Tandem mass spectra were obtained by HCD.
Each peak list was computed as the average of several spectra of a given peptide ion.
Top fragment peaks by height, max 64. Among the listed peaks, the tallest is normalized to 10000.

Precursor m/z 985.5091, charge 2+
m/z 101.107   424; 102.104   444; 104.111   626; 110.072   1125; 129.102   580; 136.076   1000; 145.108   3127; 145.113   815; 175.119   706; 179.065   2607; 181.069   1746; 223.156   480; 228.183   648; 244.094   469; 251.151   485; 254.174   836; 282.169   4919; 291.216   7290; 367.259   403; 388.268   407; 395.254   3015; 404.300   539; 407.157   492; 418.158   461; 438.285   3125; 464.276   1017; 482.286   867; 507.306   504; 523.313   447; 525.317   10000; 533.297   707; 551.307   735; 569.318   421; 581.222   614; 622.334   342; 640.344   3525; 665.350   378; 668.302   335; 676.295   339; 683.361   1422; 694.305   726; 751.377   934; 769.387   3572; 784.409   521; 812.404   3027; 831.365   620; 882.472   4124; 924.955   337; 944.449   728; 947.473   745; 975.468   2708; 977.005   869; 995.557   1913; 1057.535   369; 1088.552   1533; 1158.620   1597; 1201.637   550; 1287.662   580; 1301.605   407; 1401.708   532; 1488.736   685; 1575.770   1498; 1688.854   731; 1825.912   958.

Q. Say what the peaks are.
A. {"291.216": "y1", "438.285": "y2", "525.317": "y3", "640.344": "y4", "769.387": "y5", "882.472": "y6", "995.557": "y7", "1158.620": "y8", "1287.662": "y9", "1401.708": "y10", "1488.736": "y11", "1575.770": "y12", "1688.854": "y13", "282.169": "b1", "395.254": "b2", "482.286": "b3", "569.318": "b4", "683.361": "b5", "812.404": "b6", "975.468": "b7", "1088.552": "b8", "1201.637": "b9", "507.306": "y3-18", "622.334": "y4-18", "751.377": "y5-18", "464.276": "b3-18", "551.307": "b4-18", "665.350": "b5-18", "254.174": "a1", "367.259": "a2", "784.409": "a6", "947.473": "a7", "977.005": "precursor-17^2+", "244.094": "int(NE)", "407.157": "int(NEY)", "418.158": "int(SSNE)", "110.072": "imm H", "136.076": "imm Y", "145.108": "whole tag"}

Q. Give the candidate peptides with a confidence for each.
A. [+144.1021]-HISSNEYIIEDSFK[+144.1021], 99%

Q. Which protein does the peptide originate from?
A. Merozoite surface protein 1 (MSP1, Q8I0U8), residues 1400 to 1413.